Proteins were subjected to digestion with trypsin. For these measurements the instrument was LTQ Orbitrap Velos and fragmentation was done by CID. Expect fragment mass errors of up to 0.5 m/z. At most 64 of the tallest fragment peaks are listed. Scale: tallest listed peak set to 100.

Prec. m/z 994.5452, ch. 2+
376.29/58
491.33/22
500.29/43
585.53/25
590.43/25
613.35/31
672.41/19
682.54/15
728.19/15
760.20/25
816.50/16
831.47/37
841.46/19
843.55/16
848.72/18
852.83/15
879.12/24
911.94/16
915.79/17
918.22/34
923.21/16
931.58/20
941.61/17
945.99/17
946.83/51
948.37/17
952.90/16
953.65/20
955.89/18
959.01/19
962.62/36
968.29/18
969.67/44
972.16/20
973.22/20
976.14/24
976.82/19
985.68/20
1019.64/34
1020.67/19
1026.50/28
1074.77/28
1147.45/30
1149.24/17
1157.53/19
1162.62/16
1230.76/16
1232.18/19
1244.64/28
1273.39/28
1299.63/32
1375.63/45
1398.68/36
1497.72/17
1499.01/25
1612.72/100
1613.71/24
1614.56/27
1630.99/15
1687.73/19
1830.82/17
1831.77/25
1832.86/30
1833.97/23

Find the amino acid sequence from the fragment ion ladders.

The precursor has m/z 994.5452 and charge 2+, which gives a neutral mass of 1987.076 Da.

The y series is read from the C-terminus and starts from water plus a proton (19.018):
y1 376.29: +357.27 = K(+229.16)
y2 491.33: +115.04 = D
y3 590.43: +99.10 = V
y ion 831.47: +241.04 = a gap, perhaps L/I + Q
y ion 962.62: +131.15 = M
y ion 1019.64: +57.02 = G
y ion 1147.45: +127.81 = a gap, perhaps Q, or A + G
y ion 1375.63: +228.18 = C(+125.05)
y ion 1687.73: +312.10 = a gap consistent with R + R
Between the last y ion and the whole peptide (MH+): 300.35 = A with the terminal +229.16

The b series goes from the N-terminus, and its starting value is a proton (1.007):
b ion 500.29: +499.28 = a gap, perhaps N + R, after taking off the terminal +229.16
b ion 613.35: +113.06 = L/I
b ion 841.46: +228.11 = C(+125.05)
b ion 969.67: +128.21 = a gap, perhaps Q, or A + G
b ion 1026.50: +56.83 = G
b ion 1157.53: +131.03 = M
b ion 1299.63: +142.10 = a gap consistent with A + A
b ion 1398.68: +99.05 = V
b ion 1497.72: +99.04 = V
b ion 1612.72: +115.00 = D
Subtract the last b ion from the whole peptide (MH+, less water): 357.35 = K(+229.16)

Given the precursor mass, the b ion at 500.29 and the y ion at 1687.73 break bonds that are 198.93 apart: a gap, perhaps A + Q

These singly charged ions give only part of the sequence: [+229.1629]-A(198.93 Da)LC[+125.0477](128.21 Da)GM(142.10 Da)VVDK[+229.1629]. Mass does not tell L from I, so L stands for either.

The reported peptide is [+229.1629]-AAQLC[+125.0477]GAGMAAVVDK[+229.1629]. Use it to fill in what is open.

198.93: AQ, 199.096 by calculation
128.21: GA, 128.059 by calculation
142.10: AA, 142.074 by calculation
Total: 1987.064 Da calculated, 1987.076 Da from the precursor.

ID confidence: confident, 99%
Fragment annotation: 376.29 = y1, 491.33 = y2, 590.43 = y3, 831.47 = y6, 962.62 = y7, 1019.64 = y8, 1147.45 = y10, 1375.63 = y11, 1687.73 = y14, 500.29 = b3, 613.35 = b4, 841.46 = b5, 969.67 = b7, 1026.50 = b8, 1157.53 = b9, 1299.63 = b11, 1398.68 = b12, 1497.72 = b13, 1612.72 = b14, 672.41 = y4-NH3, 985.68 = p-H2O++, 1020.67 = y8 iso1, 1613.71 = b14 iso1